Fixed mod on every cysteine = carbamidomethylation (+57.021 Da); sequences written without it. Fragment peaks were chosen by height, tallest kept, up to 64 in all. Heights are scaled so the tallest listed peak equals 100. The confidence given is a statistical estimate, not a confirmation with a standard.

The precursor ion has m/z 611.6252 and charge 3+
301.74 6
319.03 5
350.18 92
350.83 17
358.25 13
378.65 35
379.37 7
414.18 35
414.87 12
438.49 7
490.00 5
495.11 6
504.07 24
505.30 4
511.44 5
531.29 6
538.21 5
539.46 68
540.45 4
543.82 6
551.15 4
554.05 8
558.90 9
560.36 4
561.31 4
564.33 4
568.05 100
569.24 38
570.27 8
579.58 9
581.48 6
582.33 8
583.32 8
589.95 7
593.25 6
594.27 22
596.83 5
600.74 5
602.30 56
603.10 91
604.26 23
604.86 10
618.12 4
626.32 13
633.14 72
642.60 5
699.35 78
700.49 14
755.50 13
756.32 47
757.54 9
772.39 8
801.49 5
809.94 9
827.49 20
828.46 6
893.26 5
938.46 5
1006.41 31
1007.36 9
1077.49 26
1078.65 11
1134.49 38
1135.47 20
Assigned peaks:
319.03  y3 +SGR
602.30  y6 +PGE
301.74  y6(2+)
699.35  y7 +P
350.18  y7(2+)
756.32  y8 +G
378.65  y8(2+)
827.49  y9 +A
414.18  y9(2+)
633.14  y14(2+)
626.32  b7
893.26  b10 +P(+15.99)PG
1006.41  b11 +L
504.07  b11(2+)
1077.49  b12 +A
539.46  b12(2+)
1134.49  b13 +G
568.05  b13(2+)
801.49  b18(2+)
551.15  b6-18
558.90  b13-18(2+)
700.49  y7 isotope
828.46  y9 isotope
1007.36  b11 isotope
1078.65  b12 isotope
1135.47  b13 isotope
Match: GPPGP(+15.99)M(+15.99)GP(+15.99)PGLAGPPGESGR
Estimated probability: 0.10
Close rivals: GPPGP(+15.99)M(+15.99)GPP(+15.99)GLAGPPGESGR, probability 0.10; GPP(+15.99)GPM(+15.99)GP(+15.99)PGLAGPPGESGR, probability 0.10; GPP(+15.99)GPM(+15.99)GPP(+15.99)GLAGPPGESGR, probability 0.10
Localization is not certain.
Measured neutral mass: 1831.854 Da

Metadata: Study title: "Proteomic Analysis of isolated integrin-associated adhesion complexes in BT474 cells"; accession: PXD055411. The sample originates from Homo sapiens. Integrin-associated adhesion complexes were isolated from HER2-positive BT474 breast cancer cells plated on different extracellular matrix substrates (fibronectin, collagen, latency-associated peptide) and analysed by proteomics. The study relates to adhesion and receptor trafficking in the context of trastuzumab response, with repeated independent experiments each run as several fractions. Sample details: strain: BT474; material: isolated integrin-associated adhesion complexes. The measurements were made on LTQ FT. Fragments were measured at unit resolution, so match them within 0.5 m/z.